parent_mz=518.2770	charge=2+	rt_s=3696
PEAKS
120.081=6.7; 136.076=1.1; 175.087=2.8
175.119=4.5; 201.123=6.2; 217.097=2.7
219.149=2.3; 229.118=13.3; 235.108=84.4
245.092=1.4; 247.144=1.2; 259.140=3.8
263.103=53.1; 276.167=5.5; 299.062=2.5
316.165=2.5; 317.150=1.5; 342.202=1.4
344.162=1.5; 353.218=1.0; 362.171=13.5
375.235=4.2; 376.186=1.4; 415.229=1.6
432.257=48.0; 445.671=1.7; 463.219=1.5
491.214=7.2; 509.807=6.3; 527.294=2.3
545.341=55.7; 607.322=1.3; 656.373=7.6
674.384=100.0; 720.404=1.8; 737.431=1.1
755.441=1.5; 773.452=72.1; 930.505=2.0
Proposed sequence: DFVELGVTR
Assignment confidence: confident, 99%
PTMs: none
Error: -0.2 ppm
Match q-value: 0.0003
Protein match: SH3 and multiple ankyrin repeat domains protein 3 (SHANK3, Q9BYB0)
Location: 1781-1789
Measured neutral mass: 1034.539 Da
Order taken from the database: D1-F2
Explained peaks: 175.119 y1, 276.167 y2, 375.235 y3, 432.257 y4, 545.341 y5, 674.384 y6, 773.452 y7, 263.103 b2, 362.171 b3, 491.214 b4, 259.140 y2-NH3, 415.229 y4-NH3, 656.373 y6-H2O, 755.441 y7-H2O, 245.092 b2-H2O, 344.162 b3-H2O, 235.108 a2, 463.219 a4, 201.123 int(VT), 219.149 int(FV-CO), 229.118 int(VE), 247.144 int(FV), 342.202 int(VEL), 376.186 int(FVE), 120.081 imm F

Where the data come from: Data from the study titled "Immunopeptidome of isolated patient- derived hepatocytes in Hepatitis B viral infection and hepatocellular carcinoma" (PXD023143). Species of origin: Homo sapiens. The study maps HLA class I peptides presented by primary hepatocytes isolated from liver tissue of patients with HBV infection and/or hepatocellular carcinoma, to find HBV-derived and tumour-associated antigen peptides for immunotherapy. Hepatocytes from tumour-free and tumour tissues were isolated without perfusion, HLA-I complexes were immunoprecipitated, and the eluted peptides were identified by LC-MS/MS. Conditions of this sample: extract: HLA-I bound peptides (immunoprecipitation). No enzymatic digestion preceded the measurement of these peptides. Mass spectrometer: Orbitrap Fusion Lumos. Fragmentation method: HCD.